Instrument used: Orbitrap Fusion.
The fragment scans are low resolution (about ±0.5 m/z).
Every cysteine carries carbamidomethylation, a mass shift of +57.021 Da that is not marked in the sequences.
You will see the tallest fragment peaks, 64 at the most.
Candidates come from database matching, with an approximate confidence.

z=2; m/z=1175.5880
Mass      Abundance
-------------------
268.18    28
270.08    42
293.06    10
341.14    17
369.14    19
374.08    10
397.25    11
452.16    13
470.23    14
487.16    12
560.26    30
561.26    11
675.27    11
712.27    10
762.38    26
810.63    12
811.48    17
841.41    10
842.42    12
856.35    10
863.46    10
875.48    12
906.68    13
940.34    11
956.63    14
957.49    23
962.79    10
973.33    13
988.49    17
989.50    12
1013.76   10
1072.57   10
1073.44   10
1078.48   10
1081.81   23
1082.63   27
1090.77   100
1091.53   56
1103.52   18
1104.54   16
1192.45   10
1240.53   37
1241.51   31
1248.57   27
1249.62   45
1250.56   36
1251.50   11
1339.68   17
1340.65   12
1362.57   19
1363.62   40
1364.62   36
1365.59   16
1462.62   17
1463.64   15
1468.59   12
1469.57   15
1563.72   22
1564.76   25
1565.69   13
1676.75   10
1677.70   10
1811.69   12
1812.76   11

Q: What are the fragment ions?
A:
397.25  y3
560.26  y4
675.27  y5
762.38  y6
875.48  y7
988.49  y8
1103.52  y9
1240.53  y10
1339.68  y11
1468.59  y12
856.35  y14^2+
1811.69  y15
906.68  y15^2+
1090.77  y19^2+
1362.57  b13
268.18  y2 or b3
561.26  y4 13C
989.50  y8 13C
1241.51  y10 13C
1340.65  y11 13C
1812.76  y15 13C

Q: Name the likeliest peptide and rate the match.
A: GLPGDVTNQEVHDLLSDYELK(+8.01)
Confidence: 0.99
Competing matches: n/a

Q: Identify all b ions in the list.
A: b13.

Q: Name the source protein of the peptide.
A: Ribonucleoprotein PTB-binding 1 (RAVER1, Q8IY67), residues 65 to 85.

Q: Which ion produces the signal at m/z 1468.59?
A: Peak at m/z 1468.59, assigned y12: the last 12 residues (EVHDLLSDYELK), charge 1+.